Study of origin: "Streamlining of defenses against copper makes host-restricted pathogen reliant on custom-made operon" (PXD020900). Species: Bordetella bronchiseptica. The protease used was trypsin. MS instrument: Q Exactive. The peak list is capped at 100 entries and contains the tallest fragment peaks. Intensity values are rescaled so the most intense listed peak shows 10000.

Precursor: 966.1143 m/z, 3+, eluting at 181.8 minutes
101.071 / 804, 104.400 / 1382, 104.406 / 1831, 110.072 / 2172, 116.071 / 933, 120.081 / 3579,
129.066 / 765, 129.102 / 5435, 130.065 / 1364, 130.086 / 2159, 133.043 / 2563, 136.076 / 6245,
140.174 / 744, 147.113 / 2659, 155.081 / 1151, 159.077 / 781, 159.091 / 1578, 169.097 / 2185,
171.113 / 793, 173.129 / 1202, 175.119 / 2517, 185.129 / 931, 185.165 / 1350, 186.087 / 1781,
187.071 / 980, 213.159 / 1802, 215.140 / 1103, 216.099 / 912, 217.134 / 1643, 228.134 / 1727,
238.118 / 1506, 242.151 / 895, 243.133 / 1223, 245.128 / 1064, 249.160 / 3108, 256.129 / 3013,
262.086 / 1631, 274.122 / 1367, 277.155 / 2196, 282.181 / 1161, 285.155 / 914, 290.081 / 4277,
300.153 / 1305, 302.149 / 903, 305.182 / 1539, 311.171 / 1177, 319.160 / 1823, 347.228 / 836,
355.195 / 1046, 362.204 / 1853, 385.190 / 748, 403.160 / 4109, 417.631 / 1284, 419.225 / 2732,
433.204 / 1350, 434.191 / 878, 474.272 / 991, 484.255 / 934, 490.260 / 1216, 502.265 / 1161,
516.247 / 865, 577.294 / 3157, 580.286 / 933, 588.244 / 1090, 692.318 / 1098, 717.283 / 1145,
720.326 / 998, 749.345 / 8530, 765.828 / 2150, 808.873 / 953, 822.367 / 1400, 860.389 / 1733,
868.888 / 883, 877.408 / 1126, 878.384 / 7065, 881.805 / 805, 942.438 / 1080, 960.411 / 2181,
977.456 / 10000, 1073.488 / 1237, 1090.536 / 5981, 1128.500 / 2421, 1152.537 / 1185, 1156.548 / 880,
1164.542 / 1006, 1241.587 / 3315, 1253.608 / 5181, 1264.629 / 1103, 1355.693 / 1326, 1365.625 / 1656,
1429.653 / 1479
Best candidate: LADC[+57.0215]QEKDPALC[+57.0215]ELYIVEGDSAGGSAK 99%
Mods: carbamidomethylation on C4 and carbamidomethylation on C12
Chemical formula: C121H194N32O46S2
Monoisotopic mass: 2895.3266 Da
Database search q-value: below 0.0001
From protein: DNA gyrase subunit B (gyrB, A0ABR4RHH0)
Measured neutral mass: 2895.321 Da
Stretches of unproven order: L1-A2, C4-Q5, K7-D8, P9-A10, C12-E13, S25-A26
Peak labels: 101.07 (imm Q), 129.07 (internal-AG), 129.10 (y1-H2O), 130.09 (y1-NH3), 133.04 (imm C(cam)), 136.08 (imm Y), 147.11 (y1), 159.08 (internal-SA), 169.10 (internal-PA), 185.13 (b2), 185.17 (internal-IV-CO), 186.09 (internal-AGG), 187.07 (internal-AD), 213.16 (internal-IV), 215.14 (internal-EL-CO), 216.10 (internal-SAG), 243.13 (internal-EL), 249.16 (internal-LY-CO), 262.09 (internal-C[+57.0215]E-CO), 274.12 (internal-LC[+57.0215]), 277.16 (internal-LY), 282.18 (internal-PAL), 290.08 (internal-C[+57.0215]E), 300.15 (b3), 305.18 (y3), 362.20 (y4), 419.23 (y5), 490.26 (y6), 516.25 (internal-LC[+57.0215]EL), 577.29 (y7), 588.24 (b5), 692.32 (y8), 717.28 (b6), 749.35 (y9), 765.83 (b13²⁺), 822.37 (b14²⁺), 878.38 (y10), 960.41 (b8), 977.46 (y11), 1090.54 (y12), 1128.50 (b10), 1241.59 (b11), 1253.61 (y13)